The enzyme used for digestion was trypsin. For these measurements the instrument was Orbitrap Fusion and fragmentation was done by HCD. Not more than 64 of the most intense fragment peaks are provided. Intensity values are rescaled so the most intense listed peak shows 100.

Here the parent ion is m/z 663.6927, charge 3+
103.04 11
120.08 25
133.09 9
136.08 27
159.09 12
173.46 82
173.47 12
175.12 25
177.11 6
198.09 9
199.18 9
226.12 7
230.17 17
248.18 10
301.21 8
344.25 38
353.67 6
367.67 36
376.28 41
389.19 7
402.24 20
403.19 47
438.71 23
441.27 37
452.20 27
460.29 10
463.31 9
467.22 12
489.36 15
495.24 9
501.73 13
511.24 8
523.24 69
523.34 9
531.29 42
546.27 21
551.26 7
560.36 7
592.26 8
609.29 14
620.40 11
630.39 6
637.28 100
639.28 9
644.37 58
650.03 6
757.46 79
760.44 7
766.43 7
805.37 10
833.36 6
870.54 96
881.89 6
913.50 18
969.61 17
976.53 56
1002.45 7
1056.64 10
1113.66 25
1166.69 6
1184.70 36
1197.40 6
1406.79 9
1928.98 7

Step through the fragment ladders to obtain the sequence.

The 3+ precursor ion, m/z 663.6927, has neutral mass 1988.056 Da.

For the y series, read from the C-terminus and start from water plus a proton (19.018):
y1 175.12: +156.10 = R
y3 402.24: +227.12 = a gap consistent with A + R, or L/I + N, or Q + V
y4 531.29: +129.05 = E
y5 644.37: +113.08 = L/I
y6 757.46: +113.09 = L/I
y7 870.54: +113.08 = L/I
y8 969.61: +99.07 = V
y9 1056.64: +87.03 = S
y10 1113.66: +57.02 = G
y11 1184.70: +71.04 = A
Whole peptide (MH+) minus the last y ion: 804.36 = a gap, left open

b ions: N-terminus first, starting mass one proton (1.007):
b1 301.21: +300.20 = A with the terminal +229.16
b2 452.20: +150.99 = C(+47.98)
b3 523.24: +71.04 = A
b4 637.28: +114.04 = N
b6 805.37: +168.09 = a gap consistent with A + P

Partial sequence: (tmt)-AC(triox)AN[168.09]AGSVLLLE[227.12]R. I and L are not distinguished.

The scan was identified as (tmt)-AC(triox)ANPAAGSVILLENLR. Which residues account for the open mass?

168.09 Da is PA, whose residues add up to 168.090.
227.12 Da is NL, whose residues add up to 227.127.
The whole peptide comes to 1988.056 Da, against 1988.056 measured.

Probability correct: 90%
Peak labels: 175.12 -> y_1; 230.17 -> tag ion; 301.21 -> b_1; 402.24 -> y_3; 452.20 -> b_2; 495.24 -> a_3; 523.24 -> b_3; 531.29 -> y_4; 609.29 -> a_4; 637.28 -> b_4; 644.37 -> y_5; 757.46 -> y_6; 805.37 -> b_6; 870.54 -> y_7; 969.61 -> y_8; 1002.45 -> b_9-H2O; 1056.64 -> y_9; 1113.66 -> y_10; 1166.69 -> y_11-H2O; 1184.70 -> y_11